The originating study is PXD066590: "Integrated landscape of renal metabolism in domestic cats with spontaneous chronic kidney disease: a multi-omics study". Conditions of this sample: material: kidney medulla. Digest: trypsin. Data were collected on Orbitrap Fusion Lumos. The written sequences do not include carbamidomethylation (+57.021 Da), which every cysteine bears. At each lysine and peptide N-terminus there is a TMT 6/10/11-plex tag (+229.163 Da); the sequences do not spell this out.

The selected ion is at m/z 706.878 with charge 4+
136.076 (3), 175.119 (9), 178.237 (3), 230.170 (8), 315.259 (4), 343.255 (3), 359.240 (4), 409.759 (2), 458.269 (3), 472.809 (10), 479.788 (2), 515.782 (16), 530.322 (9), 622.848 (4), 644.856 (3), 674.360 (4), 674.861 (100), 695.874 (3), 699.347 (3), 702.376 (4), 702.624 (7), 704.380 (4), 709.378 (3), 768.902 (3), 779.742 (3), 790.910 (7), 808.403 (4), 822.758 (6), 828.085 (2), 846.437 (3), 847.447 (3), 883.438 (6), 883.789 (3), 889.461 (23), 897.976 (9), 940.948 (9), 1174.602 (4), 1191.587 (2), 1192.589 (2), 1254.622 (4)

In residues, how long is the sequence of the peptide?
Residue count: 20.

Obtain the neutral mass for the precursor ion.
Evaluating 4 × (m/z − 1.00728) gives 2823.483 Da.

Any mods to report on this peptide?
No reportable modification.

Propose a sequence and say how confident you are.
1. LGLMRDDTIYENDDVKEAIR [0.99]

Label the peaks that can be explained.
* 136.076 = imm Y
* 175.119 = y1
* 230.170 = tag ion
* 315.259 = a1
* 343.255 = b1
* 359.240 = y3
* 458.269 = b6++
* 472.809 = y6++
* 515.782 = b7++
* 530.322 = y7++
* 622.848 = b9++
* 644.856 = y9++
* 702.376 = precursor-H2O++++
* 702.624 = precursor-NH3++++
* 704.380 = b10++
* 709.378 = y10++
* 768.902 = b11++
* 779.742 = b16+++
* 790.910 = y11++
* 822.758 = b17+++
* 828.085 = y19+++
* 846.437 = b18+++
* 847.447 = y12++
* 883.438 = b13++
* 889.461 = y13-NH3++
* 897.976 = y13++
* 940.948 = b14++

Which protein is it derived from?
Cytochrome b-c1 complex subunit 7 (UQCRB, A0ABI7YQP3), residues 30 to 49.

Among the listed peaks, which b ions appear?
b1, b6, b7, b9, b10, b11, b13, b14, b16, b17 and b18.

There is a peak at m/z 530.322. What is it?
m/z 530.322 is y7++: the last 7 residues (DVKEAIR), charge 2+.